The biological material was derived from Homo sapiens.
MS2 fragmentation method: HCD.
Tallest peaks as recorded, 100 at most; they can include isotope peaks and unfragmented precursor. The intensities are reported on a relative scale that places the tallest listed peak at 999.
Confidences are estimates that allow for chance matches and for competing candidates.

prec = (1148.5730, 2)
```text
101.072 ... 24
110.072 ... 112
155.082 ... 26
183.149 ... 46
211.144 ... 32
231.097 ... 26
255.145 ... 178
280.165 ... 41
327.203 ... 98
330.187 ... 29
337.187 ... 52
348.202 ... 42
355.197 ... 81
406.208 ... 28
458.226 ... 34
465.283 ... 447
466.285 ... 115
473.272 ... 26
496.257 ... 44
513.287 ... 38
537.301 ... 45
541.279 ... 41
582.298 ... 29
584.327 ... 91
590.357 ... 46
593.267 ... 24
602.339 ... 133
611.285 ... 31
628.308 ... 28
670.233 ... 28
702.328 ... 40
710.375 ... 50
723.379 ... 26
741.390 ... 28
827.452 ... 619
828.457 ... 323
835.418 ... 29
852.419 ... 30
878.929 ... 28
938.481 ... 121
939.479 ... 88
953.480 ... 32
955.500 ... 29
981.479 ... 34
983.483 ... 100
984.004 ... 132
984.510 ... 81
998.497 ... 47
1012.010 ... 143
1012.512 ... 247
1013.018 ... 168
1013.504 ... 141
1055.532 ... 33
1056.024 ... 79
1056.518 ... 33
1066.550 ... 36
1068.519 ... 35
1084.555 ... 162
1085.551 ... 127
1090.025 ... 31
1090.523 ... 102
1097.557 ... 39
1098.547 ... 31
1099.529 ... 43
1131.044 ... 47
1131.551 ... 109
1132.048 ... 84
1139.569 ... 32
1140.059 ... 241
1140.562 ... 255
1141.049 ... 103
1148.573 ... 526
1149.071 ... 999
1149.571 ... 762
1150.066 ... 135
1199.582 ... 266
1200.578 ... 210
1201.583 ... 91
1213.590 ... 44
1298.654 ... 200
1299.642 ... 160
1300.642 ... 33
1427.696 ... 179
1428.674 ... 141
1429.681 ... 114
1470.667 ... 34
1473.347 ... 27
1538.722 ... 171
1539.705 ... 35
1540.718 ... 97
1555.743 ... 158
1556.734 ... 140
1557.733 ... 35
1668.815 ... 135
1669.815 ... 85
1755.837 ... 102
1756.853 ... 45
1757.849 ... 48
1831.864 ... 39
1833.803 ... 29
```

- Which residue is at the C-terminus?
  Valine (V)

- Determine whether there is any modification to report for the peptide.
  None to report.

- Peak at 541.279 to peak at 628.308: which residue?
  Gap 87.029: serine (S), residue mass 87.032.

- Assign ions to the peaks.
  255.145 -> y2; 465.283 -> y4; 602.339 -> y5; 827.452 -> y7; 955.500 -> y8; 1084.555 -> y9; 1199.582 -> y10; 1298.654 -> y11; 1427.696 -> y12; 1555.743 -> y13; 1668.815 -> y14; 1755.837 -> y15; 1012.010 -> y18^2+; 1055.532 -> y19^2+; 541.279 -> b5; 628.308 -> b6; 741.390 -> b7; 998.497 -> b9; 1097.557 -> b10; 1831.864 -> b16; 1090.025 -> b19^2+; 938.481 -> y8-NH3; 1066.550 -> y9-H2O; 1538.722 -> y13-NH3; 723.379 -> b7-H2O; 852.419 -> b8-NH3; 981.479 -> b9-NH3; 1012.512 -> b18-H2O^2+; 1139.569 -> prec-H2O^2+; 1140.059 -> prec-NH3^2+; 1148.573 -> prec^2+; 155.082 -> internal GP; 183.149 -> internal PL-CO; 211.144 -> internal PL; 348.202 -> internal HPL; 355.197 -> internal SGPL; 458.226 -> internal SLQE; 710.375 -> internal PQHPLH; 101.072 -> Imm-Q; 110.072 -> Imm-H; 466.285 -> y4 iso1; 828.457 -> y7 iso1; 939.479 -> y8-NH3 iso1; 1013.018 -> b18-H2O^2+ iso1; 1085.551 -> y9 iso1; 1140.562 -> prec-NH3^2+ iso1; 1149.071 -> prec^2+ iso1; 1149.571 -> prec^2+ iso2; 1150.066 -> prec^2+ iso3; 1200.578 -> y10 iso1; 1201.583 -> y10 iso2; 1556.734 -> y13 iso1; 1557.733 -> y13 iso2; 1669.815 -> y14 iso1; 1756.853 -> y15 iso1; 1757.849 -> y15 iso2

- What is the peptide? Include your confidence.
  1. WSGPLSLQEVDEQPQHPLHV | 99%

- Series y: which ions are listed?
  y2, y4, y5, y7, y8, y9, y10, y11, y12, y13, y14, y15, y18 and y19.

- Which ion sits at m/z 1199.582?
  The annotation at m/z 1199.582 is y10, which stands for the last 10 residues (DEQPQHPLHV), charge 1+.